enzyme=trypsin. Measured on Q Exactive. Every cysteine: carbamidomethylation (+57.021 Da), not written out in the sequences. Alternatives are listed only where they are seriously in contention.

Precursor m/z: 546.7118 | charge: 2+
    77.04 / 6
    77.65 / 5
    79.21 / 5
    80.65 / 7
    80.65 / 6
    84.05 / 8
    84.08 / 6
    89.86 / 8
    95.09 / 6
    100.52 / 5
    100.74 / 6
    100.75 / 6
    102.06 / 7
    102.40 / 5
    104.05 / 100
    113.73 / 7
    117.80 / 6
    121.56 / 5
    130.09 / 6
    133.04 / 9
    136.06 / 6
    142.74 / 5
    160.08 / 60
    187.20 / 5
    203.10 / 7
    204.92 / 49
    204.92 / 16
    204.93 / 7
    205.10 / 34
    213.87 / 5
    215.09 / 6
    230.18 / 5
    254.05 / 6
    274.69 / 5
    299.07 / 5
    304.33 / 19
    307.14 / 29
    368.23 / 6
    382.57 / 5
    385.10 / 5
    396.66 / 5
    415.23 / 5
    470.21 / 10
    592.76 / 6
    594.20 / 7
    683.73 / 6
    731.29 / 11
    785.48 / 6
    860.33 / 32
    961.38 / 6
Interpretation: MTECTYCK (0.99)
Molecular formula: C43H69N11O16S3
Calculated monoisotopic mass: 1091.4086 Da
Precursor error: +0.4 ppm
Bond coverage: 5 of 7
Neutral mass: 1091.409 Da
Order not fixed by the main ion series: C4-T5, C7-K8
Fragment annotation: y2+ at 307.14 | y3+ at 470.21 | y5+ at 731.29 | y6+ at 860.33 | y7+ at 961.38 | y1-NH3+ at 130.09 | b2-H2O+ at 215.09 | a2+ at 205.10 | E-H2O immonium at 84.05 | K-NH3 immonium at 84.08 | E immonium at 102.06 | M immonium at 104.05 | C(cam) immonium at 133.04